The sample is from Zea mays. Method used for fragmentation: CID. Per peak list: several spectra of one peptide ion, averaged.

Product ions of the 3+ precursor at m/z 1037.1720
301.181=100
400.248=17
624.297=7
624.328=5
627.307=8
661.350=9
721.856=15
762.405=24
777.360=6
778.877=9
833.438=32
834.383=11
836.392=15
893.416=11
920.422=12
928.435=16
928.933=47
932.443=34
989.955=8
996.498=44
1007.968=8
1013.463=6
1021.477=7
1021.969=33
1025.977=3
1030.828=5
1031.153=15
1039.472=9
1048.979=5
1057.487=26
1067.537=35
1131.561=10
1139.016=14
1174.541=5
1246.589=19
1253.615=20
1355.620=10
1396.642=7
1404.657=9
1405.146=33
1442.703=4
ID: GPLENLADHLADPVNN(+0.98)NAWAYATNFVPGK
ID confidence: tentative, 45%
Close rivals: GPLENLADHIADPVNN(+0.98)NAWAYATNFVPGK [tentative, 45%]
Leucine and isoleucine cannot be told apart here.
Marked peaks (top candidate): {"301.181": "y3+", "400.248": "y4+", "661.350": "y6+", "762.405": "y7+", "833.438": "y8+", "996.498": "y9+", "1067.537": "y10+", "1253.615": "y11+", "627.307": "y11++", "777.360": "y14++", "834.383": "y15++", "932.443": "y17++", "989.955": "y18++", "624.328": "b6+", "1131.561": "b11+", "1246.589": "b12+", "1442.703": "b14+", "721.856": "b14++", "778.877": "b15++", "836.392": "b16++", "893.416": "b17++", "928.933": "b18++", "1021.969": "b19++", "1057.487": "b20++", "1139.016": "b21++", "1174.541": "b22++", "1355.620": "b25++", "1405.146": "b26++", "920.422": "b18-NH3++", "1013.463": "b19-NH3++", "1048.979": "b20-NH3++", "1396.642": "b26-NH3++", "1031.153": "prec-H2O+++"}